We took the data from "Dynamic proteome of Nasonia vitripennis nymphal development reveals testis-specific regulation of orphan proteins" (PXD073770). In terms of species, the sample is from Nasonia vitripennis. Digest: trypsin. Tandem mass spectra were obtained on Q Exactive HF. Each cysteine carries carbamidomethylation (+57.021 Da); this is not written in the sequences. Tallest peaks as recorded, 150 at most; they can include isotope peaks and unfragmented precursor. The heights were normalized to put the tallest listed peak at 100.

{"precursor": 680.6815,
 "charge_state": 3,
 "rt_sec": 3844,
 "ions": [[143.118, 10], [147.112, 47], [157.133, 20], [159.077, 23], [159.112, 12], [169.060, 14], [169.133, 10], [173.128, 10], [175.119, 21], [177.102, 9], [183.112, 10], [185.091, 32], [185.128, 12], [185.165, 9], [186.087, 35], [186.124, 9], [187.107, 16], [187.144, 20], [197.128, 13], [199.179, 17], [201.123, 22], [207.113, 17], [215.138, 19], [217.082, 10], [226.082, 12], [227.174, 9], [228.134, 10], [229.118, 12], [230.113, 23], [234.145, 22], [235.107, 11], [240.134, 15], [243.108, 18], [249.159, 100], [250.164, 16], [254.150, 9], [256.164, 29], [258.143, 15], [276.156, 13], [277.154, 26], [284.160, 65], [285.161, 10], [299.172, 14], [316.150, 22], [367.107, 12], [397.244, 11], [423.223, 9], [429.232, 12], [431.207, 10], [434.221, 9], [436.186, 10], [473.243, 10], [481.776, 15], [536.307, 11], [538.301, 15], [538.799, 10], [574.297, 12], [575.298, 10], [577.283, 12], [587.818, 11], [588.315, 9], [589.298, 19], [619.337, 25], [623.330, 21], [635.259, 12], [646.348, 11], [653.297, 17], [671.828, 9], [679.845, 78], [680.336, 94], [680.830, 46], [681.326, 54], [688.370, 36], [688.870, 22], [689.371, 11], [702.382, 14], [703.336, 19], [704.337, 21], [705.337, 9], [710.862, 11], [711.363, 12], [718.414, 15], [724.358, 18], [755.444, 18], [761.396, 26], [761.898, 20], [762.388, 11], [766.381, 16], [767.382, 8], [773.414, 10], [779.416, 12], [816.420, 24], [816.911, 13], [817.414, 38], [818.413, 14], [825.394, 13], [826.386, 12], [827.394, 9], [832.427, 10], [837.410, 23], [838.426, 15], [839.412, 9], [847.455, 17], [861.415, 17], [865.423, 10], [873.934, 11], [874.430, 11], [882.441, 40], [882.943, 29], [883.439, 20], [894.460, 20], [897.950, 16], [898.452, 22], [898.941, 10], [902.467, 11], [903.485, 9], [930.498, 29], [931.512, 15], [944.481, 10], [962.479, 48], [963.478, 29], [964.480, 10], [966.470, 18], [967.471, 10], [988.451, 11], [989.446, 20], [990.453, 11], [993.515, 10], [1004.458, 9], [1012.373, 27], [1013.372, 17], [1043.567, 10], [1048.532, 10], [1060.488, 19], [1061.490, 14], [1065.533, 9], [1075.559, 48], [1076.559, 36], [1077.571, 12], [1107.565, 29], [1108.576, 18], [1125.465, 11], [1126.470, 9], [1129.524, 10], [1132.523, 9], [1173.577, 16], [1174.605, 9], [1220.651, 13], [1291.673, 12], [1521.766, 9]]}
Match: YLNQTEAINVDKDLFEK
Confidence in the match: 99%
Precursor mass error: +0.8 ppm
Explained intensity: 22%
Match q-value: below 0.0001
Protein match: NAD(P)H-hydrate epimerase (A0A7M7LJC4)
Location: 46-62
Organism: Nasonia vitripennis
Residues whose order the peaks leave open: Y1-L2, N3-Q4, K12-D13
Fragment matches: y1 at 147.11, a2 at 249.16, a2 isotope at 250.16, y2-H2O at 258.14, y2 at 276.16, b2 at 277.15, internal AIN at 299.17, y3 at 423.22, y4 at 536.31, y11++ at 646.35, y12++ at 710.86, y12++ isotope at 711.36, y13++ at 761.40, y13++ isotope at 761.90, y6-NH3 at 762.39, y6 at 779.42, y14-H2O++ at 816.42, y14-NH3++ at 816.91, b15-H2O++ at 873.93, b15-H2O++ isotope at 874.43, y15++ at 882.44, y15++ isotope at 882.94, y15++ 2nd isotope at 883.44, y7 at 894.46, y8 at 993.52, y9 at 1107.57, y9 isotope at 1108.58, y10 at 1220.65, y11 at 1291.67, y13 at 1521.77
Another precursor seems to contribute: SVEILLETPNSR/2 at m/z 679.37, with y1 at 175.12, b2 at 187.11, b3 at 316.15, b4 at 429.23, y4 at 473.24, y5 at 574.30, y6 at 703.34